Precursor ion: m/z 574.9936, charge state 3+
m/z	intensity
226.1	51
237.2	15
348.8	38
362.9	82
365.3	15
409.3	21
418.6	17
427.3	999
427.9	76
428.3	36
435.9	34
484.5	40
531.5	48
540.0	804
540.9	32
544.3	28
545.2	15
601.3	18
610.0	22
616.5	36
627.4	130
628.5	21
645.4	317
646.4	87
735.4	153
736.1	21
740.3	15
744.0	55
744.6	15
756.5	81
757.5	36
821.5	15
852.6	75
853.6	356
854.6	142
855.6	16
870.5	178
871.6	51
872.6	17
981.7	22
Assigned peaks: y7 = 756.5; y8 = 853.6; y8^2+ = 427.3; y9 = 981.7; y10^2+ = 540.0; y14^2+ = 744.0; b2 = 237.2; b5 = 544.3; b6 = 645.4; b8 = 870.5; b8^2+ = 435.9; b9^2+ = 484.5; b6-H2O = 627.4; b7-H2O^2+ = 362.9; b12-H2O^2+ = 610.0; y14-NH3^2+ or y14-H2O^2+ = 735.4; b6-H2O iso1 = 628.5; b6 iso1 = 646.4; y7 iso1 = 757.5; y8 iso1 = 854.6; b8 iso1 = 871.6
ID: HVPPLTPQPPATLQAR
Match probability: 0.90
PTMs: none
Molecular formula: C78H127N23O21
Monoisotopic mass: 1721.9577 Da
Mass error: +0.7 ppm
Explained intensity: 86%
Cleavages seen: 6 of 15
Protein's organism: Mus musculus
Order not shown by the fragments: H1-V2, P3-L5, P10-R16

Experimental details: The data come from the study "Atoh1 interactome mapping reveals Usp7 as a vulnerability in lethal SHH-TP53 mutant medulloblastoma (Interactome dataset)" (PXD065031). Species sampled: Mus musculus. The study maps the interactome of the proneural transcription factor Atoh1 in Sonic Hedgehog medulloblastoma to find regulators of its stability. Flag-HA tagged Atoh1 complexes were tandem affinity purified from mouse SHH medulloblastoma tumors arising from Atoh1-expressing Ptch1+/- granule neuron progenitors, and the co-purified proteins were identified by mass spectrometry. This identified the deubiquitinase Usp7. The digest was prepared with trypsin. Precursors were fragmented using CID; instrument: LTQ Orbitrap Velos. Fragments were measured at unit resolution, so match them within 0.5 m/z.